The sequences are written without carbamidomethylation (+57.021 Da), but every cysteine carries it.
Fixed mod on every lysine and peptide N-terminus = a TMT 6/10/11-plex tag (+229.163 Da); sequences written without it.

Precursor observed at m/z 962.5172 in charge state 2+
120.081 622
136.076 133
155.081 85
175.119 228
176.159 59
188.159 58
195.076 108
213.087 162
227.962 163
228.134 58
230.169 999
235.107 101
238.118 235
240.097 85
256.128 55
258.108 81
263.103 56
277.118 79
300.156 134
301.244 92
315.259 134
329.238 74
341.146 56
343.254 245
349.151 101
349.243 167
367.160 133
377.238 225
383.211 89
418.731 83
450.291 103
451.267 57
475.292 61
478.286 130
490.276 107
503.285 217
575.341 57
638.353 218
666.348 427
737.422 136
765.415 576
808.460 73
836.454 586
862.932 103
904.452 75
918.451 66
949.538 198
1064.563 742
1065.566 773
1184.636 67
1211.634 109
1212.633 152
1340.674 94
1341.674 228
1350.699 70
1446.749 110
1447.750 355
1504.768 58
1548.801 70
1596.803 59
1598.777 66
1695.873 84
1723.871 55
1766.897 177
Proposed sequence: FTPGAFTNQIQPAFR, probable, 90%
Molecular formula: C87[13C]4H135N22[15N]O23
Mass error: -0.4 ppm
Matched intensity: 37%
Cleavages seen: 6 of 14
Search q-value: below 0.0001
Order taken from the database: G4-N8, Q9-Q11, P12-F14
Fragment annotation: 120.081 is Imm-F, 175.119 is y1, 230.169 is cleaved tag, 238.118 is int TPG-H2O, 256.128 is int TPG, 349.243 is a1, 377.238 is b1, 450.291 is a2, 478.286 is b2, 490.276 is y4, 575.341 is b3, 666.348 is y12-H2O++, 1065.566 is b8, 1446.749 is y13

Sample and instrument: Biological source: Drosophila melanogaster. Conditions of this sample: material: embryos; time: 18-24 h after egg laying; extract: anti-HA immunoprecipitation; mixed conditions: BRWD3-HA IP and Oregon-R control IP, 3 replicates each. Enzyme: trypsin. Fragmentation was carried out by HCD, with Orbitrap Fusion as the instrument.